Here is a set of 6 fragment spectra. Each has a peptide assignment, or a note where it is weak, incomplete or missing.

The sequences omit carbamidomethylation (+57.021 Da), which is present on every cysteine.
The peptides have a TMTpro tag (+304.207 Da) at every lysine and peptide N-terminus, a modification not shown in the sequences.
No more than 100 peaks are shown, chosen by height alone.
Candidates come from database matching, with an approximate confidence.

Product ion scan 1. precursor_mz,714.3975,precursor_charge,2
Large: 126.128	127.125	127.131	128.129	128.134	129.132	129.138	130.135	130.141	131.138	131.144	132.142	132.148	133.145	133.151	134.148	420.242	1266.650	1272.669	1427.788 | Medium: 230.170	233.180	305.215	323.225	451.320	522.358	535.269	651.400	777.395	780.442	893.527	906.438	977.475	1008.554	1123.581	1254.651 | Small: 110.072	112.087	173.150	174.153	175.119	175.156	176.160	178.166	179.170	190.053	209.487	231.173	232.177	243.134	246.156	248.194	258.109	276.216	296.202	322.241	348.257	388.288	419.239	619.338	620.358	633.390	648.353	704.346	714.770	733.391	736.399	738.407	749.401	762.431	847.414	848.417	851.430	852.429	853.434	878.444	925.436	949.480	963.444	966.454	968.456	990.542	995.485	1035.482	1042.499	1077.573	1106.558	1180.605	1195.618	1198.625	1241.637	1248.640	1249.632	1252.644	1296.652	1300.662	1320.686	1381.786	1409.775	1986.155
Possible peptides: {"N(deam)DIEEAK": "99%"}
What each peak is:
y1 +K: 451.320
y2 +A: 522.358
y3 +E: 651.400
y4 +E: 780.442
y5 +I: 893.527
y6 +D: 1008.554
b1 +N(deam): 420.242
b2 +D: 535.269
b3 +I: 648.353
b4 +E: 777.395
b5 +E: 906.438
b6 +A: 977.475
y3-H2O: 633.390
y4-H2O: 762.431
y6-H2O: 990.542
a3: 620.358
a4: 749.401
a5: 878.444
a6: 949.480
parent: 1427.788
tag ion: 305.215
reporter: 126.128
reporter: 127.125
reporter: 127.131
reporter: 128.129
reporter: 128.134
reporter: 129.132
reporter: 129.138
reporter: 130.135
reporter: 130.141
reporter: 131.138
reporter: 131.144
reporter: 132.142
reporter: 132.148
reporter: 133.145
reporter: 133.151
reporter: 134.148

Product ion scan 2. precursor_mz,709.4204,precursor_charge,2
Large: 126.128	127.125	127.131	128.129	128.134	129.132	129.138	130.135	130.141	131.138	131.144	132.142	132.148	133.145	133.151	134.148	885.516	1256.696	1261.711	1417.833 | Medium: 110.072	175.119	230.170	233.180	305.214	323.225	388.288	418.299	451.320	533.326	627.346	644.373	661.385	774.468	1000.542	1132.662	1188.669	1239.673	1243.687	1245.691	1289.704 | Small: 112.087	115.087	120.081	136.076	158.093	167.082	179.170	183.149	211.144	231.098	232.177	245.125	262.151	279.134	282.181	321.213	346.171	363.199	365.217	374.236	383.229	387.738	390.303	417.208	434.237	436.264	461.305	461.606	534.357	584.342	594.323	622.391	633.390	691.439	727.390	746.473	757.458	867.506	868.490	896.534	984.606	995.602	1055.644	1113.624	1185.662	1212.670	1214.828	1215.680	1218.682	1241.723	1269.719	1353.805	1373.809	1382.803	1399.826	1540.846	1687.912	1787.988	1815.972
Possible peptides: {"LN(deam)QLPLATSR": "99%"}
What each peak is:
y1 +R: 175.119
y2 +S: 262.151
y3 +T: 363.199
y4 +A: 434.237
y6 +PL: 644.373
y7 +L: 757.458
y8 +Q: 885.516
y9 +N(deam): 1000.542
b1 +L: 418.299
b2 +N(deam): 533.326
b3 +Q: 661.385
b4 +L: 774.468
b6 +PL: 984.606
b7 +A: 1055.644
y1-NH3: 158.093
y2-NH3: 245.125
y3-NH3: 346.171
y4-NH3: 417.208
y6-NH3: 627.346
y8-H2O: 867.506
y8-NH3: 868.490
a1: 390.303
a3: 633.390
a4: 746.473
parent: 1417.833
int(PLA): 282.181
int(PLAT): 383.229
immonium R-NH3: 112.087
tag ion: 305.214
reporter: 126.128
reporter: 127.125
reporter: 127.131
reporter: 128.129
reporter: 128.134
reporter: 129.132
reporter: 129.138
reporter: 130.135
reporter: 130.141
reporter: 131.138
reporter: 131.144
reporter: 132.142
reporter: 132.148
reporter: 133.145
reporter: 133.151
reporter: 134.148

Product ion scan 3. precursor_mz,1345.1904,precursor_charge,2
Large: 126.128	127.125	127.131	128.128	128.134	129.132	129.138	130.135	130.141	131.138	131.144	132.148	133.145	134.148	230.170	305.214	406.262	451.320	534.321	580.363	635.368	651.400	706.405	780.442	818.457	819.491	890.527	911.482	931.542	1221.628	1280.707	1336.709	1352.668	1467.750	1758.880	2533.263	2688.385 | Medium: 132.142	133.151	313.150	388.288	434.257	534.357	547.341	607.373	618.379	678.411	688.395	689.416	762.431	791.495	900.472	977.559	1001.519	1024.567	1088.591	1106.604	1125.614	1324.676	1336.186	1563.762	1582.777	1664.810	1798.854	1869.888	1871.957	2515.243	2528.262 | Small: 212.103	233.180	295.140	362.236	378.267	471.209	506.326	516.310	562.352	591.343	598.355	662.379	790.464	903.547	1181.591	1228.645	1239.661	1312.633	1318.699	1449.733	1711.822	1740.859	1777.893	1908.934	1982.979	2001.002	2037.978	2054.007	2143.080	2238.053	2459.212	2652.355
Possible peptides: {"TQTAIASEDMPNTLMEAEK as its M+1 isotope": "99%"}
What each peak is:
y1 +K: 451.320
y2 +E: 580.363
y3 +A: 651.400
y4 +E: 780.442
y5 +M: 911.482
y6 +L: 1024.567
y7 +T: 1125.614
y8 +N: 1239.661
y9 +P: 1336.709
y10 +M: 1467.750
y11 +D: 1582.777
y12 +E: 1711.822
y13 +S: 1798.854
y14 +A: 1869.888
y15 +I: 1982.979
y16 +A: 2054.007
b1 +T: 406.262
b2 +Q: 534.321
b3 +T: 635.368
b4 +A: 706.405
b5 +I: 819.491
b6 +A: 890.527
b7 +S: 977.559
b8 +E: 1106.604
b9 +D: 1221.628
b10 +M: 1352.668
b11 +P: 1449.733
b12 +N: 1563.762
b13 +T: 1664.810
b14 +L: 1777.893
b15 +M: 1908.934
b16 +E: 2037.978
b18 +AE: 2238.053
y2-H2O: 562.352
y4-H2O: 762.431
y9-H2O: 1318.699
b2-H2O: 516.310
b4-H2O: 688.395
b8-H2O: 1088.591
a1: 378.267
a2: 506.326
a3: 607.373
a4: 678.411
a5: 791.495
a10: 1324.676
parent-NH3 2+: 1336.186
parent: 2688.385
int(PN): 212.103
int(PNT-H2O): 295.140
int(PNT): 313.150
tag ion: 305.214
reporter: 126.128
reporter: 127.125
reporter: 127.131
reporter: 128.128
reporter: 128.134
reporter: 129.132
reporter: 129.138
reporter: 130.135
reporter: 130.141
reporter: 131.138
reporter: 131.144
reporter: 132.142
reporter: 132.148
reporter: 133.145
reporter: 133.151
reporter: 134.148

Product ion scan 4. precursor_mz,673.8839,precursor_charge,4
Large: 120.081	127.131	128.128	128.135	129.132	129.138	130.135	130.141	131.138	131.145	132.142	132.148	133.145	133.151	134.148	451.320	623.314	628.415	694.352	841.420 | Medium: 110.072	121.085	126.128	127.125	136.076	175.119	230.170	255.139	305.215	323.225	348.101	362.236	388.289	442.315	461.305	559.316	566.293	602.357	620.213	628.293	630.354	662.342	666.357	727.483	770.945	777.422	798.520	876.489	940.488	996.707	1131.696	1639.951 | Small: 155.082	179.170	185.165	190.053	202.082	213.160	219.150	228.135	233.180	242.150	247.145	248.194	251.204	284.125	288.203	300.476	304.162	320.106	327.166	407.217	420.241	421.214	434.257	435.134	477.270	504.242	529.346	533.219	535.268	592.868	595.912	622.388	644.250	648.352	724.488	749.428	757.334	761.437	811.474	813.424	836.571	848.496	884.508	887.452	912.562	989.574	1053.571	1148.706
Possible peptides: {"GM(ox)GGAFVLVLYDEIKK with an aluminium ion in place of three protons (+23.958 Da); the site is not settled": "45%", "GM(ox)GGAFVLVLYDELKK with an aluminium ion in place of three protons (+23.958 Da) (unlocalised)": "45%"}
I/L variants: identical fragment masses.
What each peak is for the leading candidate:
y1 +K: 451.320
y2 2+ +K: 442.315
y3 +I: 996.707
y7 2+: 770.945
y8 +V: 1639.951
b1 +G: 362.236
b3 +M(ox)G: 566.293
b4 +G: 623.314
b5 +A: 694.352
b6 +F: 841.420
b7 +V: 940.488
b8 +L: 1053.571
y8-H2O 2+: 811.474
b4-CH4SO: 559.316
b5-CH4SO: 630.354
b6-CH4SO: 777.422
b7-CH4SO: 876.489
b8-CH4SO: 989.574
a5: 666.357
a6: 813.424
int(VL-CO): 185.165
int(VL): 213.160
int(FV-CO): 219.150
int(FV): 247.145
immonium F: 120.081
immonium Y: 136.076
tag ion: 305.215
reporter: 126.128
reporter: 127.125
reporter: 127.131
reporter: 128.128
reporter: 128.135
reporter: 129.132
reporter: 129.138
reporter: 130.135
reporter: 130.141
reporter: 131.138
reporter: 131.145
reporter: 132.142
reporter: 132.148
reporter: 133.145
reporter: 133.151
reporter: 134.148
immonium F 13C: 121.085

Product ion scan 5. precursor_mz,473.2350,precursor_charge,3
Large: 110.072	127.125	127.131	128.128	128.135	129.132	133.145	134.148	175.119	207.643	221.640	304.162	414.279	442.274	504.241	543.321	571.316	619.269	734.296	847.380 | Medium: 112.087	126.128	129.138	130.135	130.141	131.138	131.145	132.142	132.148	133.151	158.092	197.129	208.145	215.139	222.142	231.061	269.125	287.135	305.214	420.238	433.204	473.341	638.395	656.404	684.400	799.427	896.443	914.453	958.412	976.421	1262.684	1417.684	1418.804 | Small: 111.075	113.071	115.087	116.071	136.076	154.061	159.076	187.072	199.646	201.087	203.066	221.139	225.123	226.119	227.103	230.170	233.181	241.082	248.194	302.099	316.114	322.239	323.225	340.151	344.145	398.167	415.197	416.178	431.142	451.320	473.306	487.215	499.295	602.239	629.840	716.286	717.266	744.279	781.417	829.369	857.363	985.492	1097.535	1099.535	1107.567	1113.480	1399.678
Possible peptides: {"HELDDAEER": "99%"}
What each peak is:
y1 +R: 175.119
y2 +E: 304.162
y3 +E: 433.204
y4 +A: 504.241
y5 +D: 619.269
y6 +D: 734.296
y7 +L: 847.380
y8 +E: 976.421
b1 +H: 442.274
b1 2+: 221.640
b2 +E: 571.316
b3 +L: 684.400
b4 +D: 799.427
b5 +D: 914.453
b6 +A: 985.492
y1-NH3: 158.092
y2-NH3: 287.135
y3-H2O: 415.197
y3-NH3: 416.178
y4-NH3: 487.215
y5-NH3: 602.239
y6-H2O: 716.286
y6-NH3: 717.266
y7-H2O: 829.369
y8-H2O: 958.412
b4-H2O: 781.417
b5-H2O: 896.443
a1: 414.279
a2: 543.321
a3: 656.404
parent: 1417.684
int(DA-CO): 159.076
int(DA): 187.072
int(AE): 201.087
int(DD-CO): 203.066
int(DD): 231.061
int(DDA): 302.099
int(DAE): 316.114
int(LDD): 344.145
int(DDAE): 431.142
immonium H: 110.072
immonium R-NH3: 112.087
tag ion: 305.214
reporter: 126.128
reporter: 127.125
reporter: 127.131
reporter: 128.128
reporter: 128.135
reporter: 129.132
reporter: 129.138
reporter: 130.135
reporter: 130.141
reporter: 131.138
reporter: 131.145
reporter: 132.142
reporter: 132.148
reporter: 133.145
reporter: 133.151
reporter: 134.148
immonium H 13C: 111.075
b1 2+ 13C: 222.142

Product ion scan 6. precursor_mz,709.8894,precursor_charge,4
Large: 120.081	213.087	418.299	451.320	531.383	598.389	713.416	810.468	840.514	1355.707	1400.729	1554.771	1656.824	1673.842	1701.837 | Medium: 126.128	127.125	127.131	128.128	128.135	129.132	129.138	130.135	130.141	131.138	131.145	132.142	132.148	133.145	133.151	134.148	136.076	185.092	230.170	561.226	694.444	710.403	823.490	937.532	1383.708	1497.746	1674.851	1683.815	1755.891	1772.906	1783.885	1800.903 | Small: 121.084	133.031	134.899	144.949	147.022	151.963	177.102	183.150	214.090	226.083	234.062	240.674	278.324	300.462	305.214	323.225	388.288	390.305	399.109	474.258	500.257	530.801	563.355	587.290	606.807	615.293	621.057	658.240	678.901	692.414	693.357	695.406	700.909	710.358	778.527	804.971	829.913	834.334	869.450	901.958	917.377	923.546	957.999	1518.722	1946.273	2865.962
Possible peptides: {"IIYENPDPINGFVLLPDFK plus an aluminium ion in place of three protons (+23.958 Da), site not determined": "90%"}
What each peak is:
y1 +K: 451.320
y2 +F: 598.389
y3 +D: 713.416
y4 +P: 810.468
y5 +L: 923.546
b1 +I: 418.299
b2 +I: 531.383
b3 +Y: 694.444
b4 +E: 823.490
b5 +N: 937.532
b9: 1383.708
b10 +N: 1497.746
b11 +G: 1554.771
b12 +F: 1701.837
b13 +V: 1800.903
y3-H2O: 695.406
b12-H2O: 1683.815
b13-NH3: 1783.885
a1: 390.305
a9: 1355.707
a12: 1673.842
a13: 1772.906
int(PD-CO): 185.092
int(PD): 213.087
int(PD(al)PIN): 561.226
immonium F: 120.081
immonium Y: 136.076
tag ion: 305.214
reporter: 126.128
reporter: 127.125
reporter: 127.131
reporter: 128.128
reporter: 128.135
reporter: 129.132
reporter: 129.138
reporter: 130.135
reporter: 130.141
reporter: 131.138
reporter: 131.145
reporter: 132.142
reporter: 132.148
reporter: 133.145
reporter: 133.151
reporter: 134.148
immonium F 13C: 121.084
int(PD) 13C: 214.090
a12 13C: 1674.851

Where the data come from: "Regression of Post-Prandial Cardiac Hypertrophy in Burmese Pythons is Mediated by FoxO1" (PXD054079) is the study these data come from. Species of origin: Python bivittatus. Digestion enzyme: trypsin. MS instrument: Q Exactive HF-X. The software merged each recognised isotope cluster into one peak at charge 1.